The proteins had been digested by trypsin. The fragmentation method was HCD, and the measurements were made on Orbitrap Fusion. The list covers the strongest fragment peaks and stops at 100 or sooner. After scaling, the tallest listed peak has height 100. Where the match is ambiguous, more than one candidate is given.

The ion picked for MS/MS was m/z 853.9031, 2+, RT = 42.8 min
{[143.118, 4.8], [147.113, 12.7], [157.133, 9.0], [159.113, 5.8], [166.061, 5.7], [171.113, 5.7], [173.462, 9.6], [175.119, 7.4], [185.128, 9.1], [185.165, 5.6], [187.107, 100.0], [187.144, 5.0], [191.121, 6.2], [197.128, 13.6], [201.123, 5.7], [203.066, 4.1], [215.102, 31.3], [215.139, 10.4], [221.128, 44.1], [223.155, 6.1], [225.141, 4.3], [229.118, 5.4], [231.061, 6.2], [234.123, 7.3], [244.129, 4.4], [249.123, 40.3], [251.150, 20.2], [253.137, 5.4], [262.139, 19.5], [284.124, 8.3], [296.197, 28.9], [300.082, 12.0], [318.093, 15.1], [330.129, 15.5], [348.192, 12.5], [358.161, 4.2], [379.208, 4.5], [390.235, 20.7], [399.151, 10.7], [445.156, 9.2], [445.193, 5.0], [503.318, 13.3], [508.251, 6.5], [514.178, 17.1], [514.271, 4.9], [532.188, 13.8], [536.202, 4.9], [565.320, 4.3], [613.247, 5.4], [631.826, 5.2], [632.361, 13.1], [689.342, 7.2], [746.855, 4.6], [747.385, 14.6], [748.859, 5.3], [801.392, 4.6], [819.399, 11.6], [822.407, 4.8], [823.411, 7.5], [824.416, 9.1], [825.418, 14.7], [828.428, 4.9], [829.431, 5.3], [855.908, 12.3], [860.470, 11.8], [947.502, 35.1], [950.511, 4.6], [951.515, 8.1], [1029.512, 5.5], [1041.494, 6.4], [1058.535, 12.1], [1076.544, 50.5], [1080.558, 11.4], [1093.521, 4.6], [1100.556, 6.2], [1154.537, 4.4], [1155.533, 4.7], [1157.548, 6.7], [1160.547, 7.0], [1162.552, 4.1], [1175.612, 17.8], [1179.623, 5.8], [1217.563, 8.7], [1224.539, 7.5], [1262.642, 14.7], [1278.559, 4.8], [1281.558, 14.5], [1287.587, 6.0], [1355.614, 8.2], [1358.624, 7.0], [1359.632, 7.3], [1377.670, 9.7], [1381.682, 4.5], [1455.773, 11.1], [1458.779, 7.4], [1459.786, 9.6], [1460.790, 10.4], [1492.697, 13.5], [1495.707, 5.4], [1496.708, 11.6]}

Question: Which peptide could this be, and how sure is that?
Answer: DVDDSVESLDELKDK
Estimated confidence: firm, 99%

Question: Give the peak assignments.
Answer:
mz,ion
187.107,a_2
1076.544,y_9
947.502,y_8
215.102,b_2
390.235,y_3
262.139,y_2
1175.612,y_10
514.178,b_5-18
330.129,b_3
318.093,int DDS
1262.642,y_11
747.385,y_6
532.188,b_5
1492.697,y_13
503.318,y_4
632.361,y_5
147.113,y_1
1058.535,y_9-18
300.082,int DDS-18
860.470,y_7
1377.670,y_12
445.156,b_4
689.342,y_12^2
231.061,int DD
201.123,int SL
613.247,b_6-18
229.118,int VE
631.826,y_11^2
445.193,int ESLD
746.855,y_13^2
244.129,y_2-18
358.161,int LDE
203.066,int DS

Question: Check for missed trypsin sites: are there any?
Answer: 1; cleavage was missed after K13.